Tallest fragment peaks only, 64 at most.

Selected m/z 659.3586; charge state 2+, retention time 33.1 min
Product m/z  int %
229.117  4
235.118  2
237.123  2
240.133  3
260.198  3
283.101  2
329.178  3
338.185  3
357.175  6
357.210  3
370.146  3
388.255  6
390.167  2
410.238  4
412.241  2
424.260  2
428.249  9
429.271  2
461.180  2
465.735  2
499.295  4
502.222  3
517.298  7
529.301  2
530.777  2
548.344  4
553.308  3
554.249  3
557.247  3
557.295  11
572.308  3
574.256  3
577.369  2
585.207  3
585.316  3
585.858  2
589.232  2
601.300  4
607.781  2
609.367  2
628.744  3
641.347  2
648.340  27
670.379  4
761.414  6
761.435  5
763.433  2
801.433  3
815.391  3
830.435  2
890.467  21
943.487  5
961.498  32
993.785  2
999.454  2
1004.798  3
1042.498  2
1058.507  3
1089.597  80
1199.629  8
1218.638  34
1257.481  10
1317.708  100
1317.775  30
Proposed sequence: VEKAEIMEQIK, 99%
PTMs: none; Calculated mass: 1316.7010 Da; Mass error: +1.3 ppm; Cleavages seen: 9 of 10; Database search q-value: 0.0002; Organism: Caulobacter vibrioides; Precursor neutral mass: 1316.703 Da; Specificity: one end was not made by the enzyme
Fragment annotation: 260.20 y2+, 388.26 y3+, 517.30 y4+, 648.34 y5+, 761.41 y6+, 890.47 y7+, 961.50 y8+, 1089.60 y9+, 1218.64 y10+, 229.12 b2+, 357.21 b3+, 428.25 b4+, 557.30 b5+, 670.38 b6+, 801.43 b7+, 465.74 b8++, 1058.51 b9+, 499.30 y4-H2O+, 943.49 y8-H2O+, 601.30 y10-NH3++, 410.24 b4-H2O+, 529.30 a5+, 1317.71 prec+

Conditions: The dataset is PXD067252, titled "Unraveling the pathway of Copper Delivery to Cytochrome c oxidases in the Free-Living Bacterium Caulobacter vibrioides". The material is from Caulobacter vibrioides NA1000. Recorded for this sample: strain: NA1000; material: whole cells. Proteolytic enzyme: trypsin. Spectra were acquired on timsTOF Pro.